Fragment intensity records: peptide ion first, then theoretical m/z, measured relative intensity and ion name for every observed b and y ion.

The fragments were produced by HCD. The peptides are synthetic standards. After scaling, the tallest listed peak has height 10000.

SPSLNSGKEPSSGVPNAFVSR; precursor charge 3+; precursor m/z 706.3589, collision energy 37
175.119   992 y(1)
185.092   2649 b(2)
262.151   527 y(2)
272.124   1247 b(3)
361.219   779 y(3)
386.203   198 b(8)++
395.714   1158 y(7)++
499.251   443 b(5)
508.288   1065 y(4)
579.325   1628 y(5)
586.283   307 b(6)
643.305   343 b(7)
693.368   2280 y(6)
771.400   270 b(8)
790.421   10000 y(7)
889.489   261 y(8)
900.442   757 b(9)
923.476   150 y(18)++
946.510   760 y(9)
1033.542   653 y(10)
1120.575   547 y(11)
1217.627   2084 y(12)
1228.580   240 b(13)
1346.670   338 y(13)

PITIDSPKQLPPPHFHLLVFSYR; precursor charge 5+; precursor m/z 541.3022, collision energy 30
175.119   635 y(1)
211.144   2693 b(2)
213.111   152 y(3)++
286.645   1163 y(4)++
312.192   653 b(3)
336.179   550 y(5)++
338.182   872 y(2)
425.214   4402 y(3)
425.276   292 b(4)
426.745   122 b(8)++
490.774   1520 b(9)++
507.952   249 b(14)+++
517.793   144 y(8)++
537.293   1156 y(13)+++
540.303   823 b(5)
547.316   3428 b(10)++
556.975   170 b(15)+++
572.283   10000 y(4)
591.327   456 y(9)++
595.843   472 b(11)++
602.661   6089 b(16)+++
627.335   881 b(6)
640.356   4458 b(17)+++
659.856   1069 y(10)++
671.351   6748 y(5)
678.051   2056 b(18)+++
708.383   2937 y(11)++
711.074   326 b(19)+++
756.909   2712 y(12)++
760.076   803 y(19)+++
761.425   469 b(14)++
784.435   1361 y(6)
797.771   386 y(20)+++
805.436   2130 y(13)++
831.453   276 y(21)+++
834.959   301 b(15)++
852.483   609 b(8)
897.519   378 y(7)
903.489   578 b(16)++
960.031   257 b(17)++
980.541   518 b(9)
1016.573   210 b(18)++
1034.578   401 y(8)
1093.625   399 b(10)
1181.647   256 y(9)

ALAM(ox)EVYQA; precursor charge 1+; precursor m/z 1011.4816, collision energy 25
185.128   92 b(2)
218.114   311 y(2)
256.166   472 b(3)
381.177   655 y(3)
403.201   1416 b(4)
480.245   252 y(4)
532.244   4973 b(5)
609.288   404 y(5)
631.312   10000 b(6)
756.323   591 y(6)
794.375   5142 b(7)
827.360   442 y(7)
922.434   3340 b(8)

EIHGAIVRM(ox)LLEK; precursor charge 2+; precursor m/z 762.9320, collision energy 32
147.113   2435 y(1)
276.155   2214 y(2)
380.193   6108 b(3)
389.239   1594 y(3)
437.214   1680 b(4)
508.251   1552 b(5)
512.274   1316 b(9)++
568.816   3320 b(10)++
573.339   912 y(10)++
621.336   883 b(6)
625.358   1131 b(11)++
641.869   10000 y(11)++
689.879   2817 b(12)++
698.411   1062 y(12)++
720.404   972 b(7)
805.460   1071 y(6)
904.528   1555 y(7)
1017.612   1951 y(8)
1088.650   1552 y(9)
1136.625   1543 b(10)
1145.671   5059 y(10)
1249.708   1112 b(11)
1282.730   1107 y(11)

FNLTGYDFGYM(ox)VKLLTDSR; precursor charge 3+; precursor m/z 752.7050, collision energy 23
175.119   70 y(1)
262.119   7241 b(2)
262.151   1882 y(2)
375.203   3013 b(3)
416.748   217 y(7)++
476.250   1700 b(4)
478.226   240 y(4)
533.272   280 b(5)
539.800   88 y(9)++
591.310   217 y(5)
621.332   241 y(10)++
649.842   730 y(11)++
696.335   290 b(6)
723.376   1152 y(12)++
780.890   2585 y(13)++
811.362   195 b(7)
862.422   2031 y(14)++
890.932   9653 y(15)++
941.456   10000 y(16)++
997.982   5347 b(17)++
997.998   5347 y(17)++
1055.020   762 y(18)++

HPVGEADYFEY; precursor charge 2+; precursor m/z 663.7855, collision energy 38
182.081   10000 y(1)
235.119   5654 b(2)
334.187   1404 b(3)
391.209   634 b(4)
520.251   1127 b(5)
591.289   1000 b(6)
706.315   8857 b(7)
869.379   8589 b(8)
1016.447   1674 b(9)
1145.490   588 b(10)